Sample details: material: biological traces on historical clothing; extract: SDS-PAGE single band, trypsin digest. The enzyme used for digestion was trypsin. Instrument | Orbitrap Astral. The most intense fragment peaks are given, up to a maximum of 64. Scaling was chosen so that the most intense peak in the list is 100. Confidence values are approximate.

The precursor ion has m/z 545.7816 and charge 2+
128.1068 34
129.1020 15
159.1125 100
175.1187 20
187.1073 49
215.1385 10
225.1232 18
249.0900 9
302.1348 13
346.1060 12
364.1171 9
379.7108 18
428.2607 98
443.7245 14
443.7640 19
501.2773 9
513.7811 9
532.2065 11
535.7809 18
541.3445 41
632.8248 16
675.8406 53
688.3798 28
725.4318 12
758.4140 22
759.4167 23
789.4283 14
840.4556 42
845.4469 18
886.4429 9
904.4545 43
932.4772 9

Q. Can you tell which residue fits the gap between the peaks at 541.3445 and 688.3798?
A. The gap amounts to 147.0353; the matching residue is methionine (M) with oxidation at residue mass 147.0354.

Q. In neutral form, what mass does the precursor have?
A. It is 1089.549 Da, since (m/z − 1.00728) × 2 gives that value.

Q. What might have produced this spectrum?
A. SVDTM[Oxidation]IPVGR
Conf.: almost certain
Alternatives: -

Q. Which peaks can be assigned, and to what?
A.
159.1125  a2
428.2607  y4
187.1073  b2
904.4545  y8
840.4556  y8-CH4SO
541.3445  y5
688.3798  y6
175.1187  y1
789.4283  y7
443.7245  y8-H2O^2
302.1348  b3
346.1060  int DTM[Oxidation]-H2O
725.4318  y7-CH4SO
532.2065  b5-H2O
886.4429  y8-H2O
364.1171  int DTM[Oxidation]
513.7811  precursor-CH4SO^2
249.0900  int TM[Oxidation]